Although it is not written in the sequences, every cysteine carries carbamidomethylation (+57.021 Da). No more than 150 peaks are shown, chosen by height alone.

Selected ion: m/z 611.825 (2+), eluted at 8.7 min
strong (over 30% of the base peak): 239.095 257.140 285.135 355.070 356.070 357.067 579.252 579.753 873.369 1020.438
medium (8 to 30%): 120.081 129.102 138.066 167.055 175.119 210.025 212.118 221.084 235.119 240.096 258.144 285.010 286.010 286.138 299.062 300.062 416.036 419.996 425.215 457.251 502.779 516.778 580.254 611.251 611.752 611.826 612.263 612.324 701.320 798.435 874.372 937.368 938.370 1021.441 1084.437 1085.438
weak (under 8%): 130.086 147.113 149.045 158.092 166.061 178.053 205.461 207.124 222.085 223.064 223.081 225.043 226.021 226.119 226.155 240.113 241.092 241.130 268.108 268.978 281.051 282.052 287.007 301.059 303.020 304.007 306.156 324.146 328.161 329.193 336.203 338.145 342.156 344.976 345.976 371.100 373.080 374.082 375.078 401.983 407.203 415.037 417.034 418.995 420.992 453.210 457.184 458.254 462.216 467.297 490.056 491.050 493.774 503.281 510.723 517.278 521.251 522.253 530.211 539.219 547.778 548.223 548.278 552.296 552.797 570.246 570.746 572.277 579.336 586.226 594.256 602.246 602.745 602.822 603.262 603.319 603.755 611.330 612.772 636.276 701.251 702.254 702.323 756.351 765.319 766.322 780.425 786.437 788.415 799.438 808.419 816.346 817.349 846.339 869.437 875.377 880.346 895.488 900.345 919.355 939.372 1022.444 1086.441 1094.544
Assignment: KPQITTEPHAT
Conf.: fairly high, 90%
Molecular formula: C53H87N15O18
Theoretical neutral mass: 1221.6354 Da
Cleavages seen: 8 of 10
Protein: Regulator of G-protein signaling 2 (RGS2, P41220)
Protein's organism: Homo sapiens
Peak identities: 516.778 [b9²⁺], 798.435 [b7], 611.826 [p²⁺], 612.324 [p²⁺ 13C], 425.215 [y4], 552.296 [b10²⁺], 895.488 [b8], 602.822 [p-H2O²⁺], 517.278 [b9²⁺ 13C], 226.155 [b2], 799.438 [b7 13C], 547.778 [y10²⁺], 603.319 [p-H2O²⁺ 13C], 869.437 [y8], 1094.544 [y10], 407.203 [y4-H2O], 552.797 [b10²⁺ 13C], 756.351 [y7], 336.203 [b3-H2O], 467.297 [b4], 780.425 [b7-H2O], 548.278 [y10²⁺ 13C], 328.161 [y3]
Another precursor seems to contribute: HFGDEDQAM[Oxidation]R (2+, m/z 611.25): 175.119 [y1], 285.135 [b2], 342.156 [b3], 457.184 [b4], 521.251 [y4], 586.226 [b5], 636.276 [y5], 701.251 [b6], 765.319 [y6], 880.346 [y7], 900.345 [b8], 937.368 [y8], 1084.437 [y9]

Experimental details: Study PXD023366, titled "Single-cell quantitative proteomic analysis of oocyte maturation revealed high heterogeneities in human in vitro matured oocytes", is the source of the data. Derived from Homo sapiens. Conditions of this sample: material: oocyte (single cell); time: metaphase II; treatment: in vitro maturation. Cleavage enzyme: trypsin. The instrument in this experiment was Q Exactive HF; ions were fragmented by HCD.